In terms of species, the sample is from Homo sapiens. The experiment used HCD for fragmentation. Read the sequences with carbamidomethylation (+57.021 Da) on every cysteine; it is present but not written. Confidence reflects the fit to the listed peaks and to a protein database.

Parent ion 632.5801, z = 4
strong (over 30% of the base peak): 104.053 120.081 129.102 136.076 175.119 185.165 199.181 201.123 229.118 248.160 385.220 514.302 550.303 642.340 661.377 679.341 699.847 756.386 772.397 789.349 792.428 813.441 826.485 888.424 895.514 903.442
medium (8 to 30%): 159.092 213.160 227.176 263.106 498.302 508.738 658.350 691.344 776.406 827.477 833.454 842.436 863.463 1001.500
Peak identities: 120.081 is imm F | 756.386 is y14++ | 903.442 is b8+ | 385.220 is y3+ | 199.181 is internal IL-CO | 826.485 is y7+ | 201.123 is internal LD-CO | 772.397 is b7+ | 699.847 is y13++ | 129.102 is y1-H2O+ | 229.118 is internal LD | 104.053 is imm M | 642.340 is y12++ | 248.160 is y2+ | 691.344 is y13-NH3++ | 227.176 is internal IL | 658.350 is b6+ | 498.302 is y4+
Candidate peptides:
#1 FKDGPLNMILDDGGDLTNLIHTK [strong, 90%]
Chemical formula: C111H179N29O36S
Theoretical neutral mass: 2526.2788 Da
Error: +4.9 ppm
Intensity explained: 55%
Bond coverage: 10 of 22
Observed mass: 2526.291 Da
Order taken from the database: F1-L6, D12-L16, T17-L19, T22-K23